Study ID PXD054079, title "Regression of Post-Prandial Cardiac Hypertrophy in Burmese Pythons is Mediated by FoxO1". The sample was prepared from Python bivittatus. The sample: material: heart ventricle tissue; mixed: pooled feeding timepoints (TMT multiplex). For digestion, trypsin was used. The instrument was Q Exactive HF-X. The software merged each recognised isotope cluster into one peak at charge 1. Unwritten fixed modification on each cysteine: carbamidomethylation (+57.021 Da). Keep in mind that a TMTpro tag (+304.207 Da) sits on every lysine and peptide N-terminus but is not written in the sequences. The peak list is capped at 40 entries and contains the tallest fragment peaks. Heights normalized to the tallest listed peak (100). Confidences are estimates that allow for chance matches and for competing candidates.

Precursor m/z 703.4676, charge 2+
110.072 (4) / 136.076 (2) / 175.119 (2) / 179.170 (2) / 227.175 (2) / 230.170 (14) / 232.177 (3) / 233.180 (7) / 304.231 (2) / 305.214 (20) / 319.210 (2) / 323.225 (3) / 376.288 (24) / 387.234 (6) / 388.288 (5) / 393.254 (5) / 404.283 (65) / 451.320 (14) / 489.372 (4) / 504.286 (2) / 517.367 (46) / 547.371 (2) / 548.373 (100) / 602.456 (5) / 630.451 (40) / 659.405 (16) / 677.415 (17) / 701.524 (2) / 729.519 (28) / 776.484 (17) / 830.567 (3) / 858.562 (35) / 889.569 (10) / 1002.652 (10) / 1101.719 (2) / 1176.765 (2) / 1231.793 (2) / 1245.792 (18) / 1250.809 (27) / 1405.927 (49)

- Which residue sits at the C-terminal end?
  The residue is lysine (K).

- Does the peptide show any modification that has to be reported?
  Negative.

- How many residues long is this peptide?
  The peptide has 7 residues.

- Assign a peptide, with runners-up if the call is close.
  * VIIVEPK - very strong

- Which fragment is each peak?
  451.320: y1; 548.373: y2; 677.415: y3; 776.484: y4; 889.569: y5; 1002.652: y6; 404.283: b1; 517.367: b2; 630.451: b3; 729.519: b4; 858.562: b5; 659.405: y3-H2O; 376.288: a1; 489.372: a2; 602.456: a3; 701.524: a4; 830.567: a5; 1405.927: parent; 227.175: int(II); 305.214: intact tag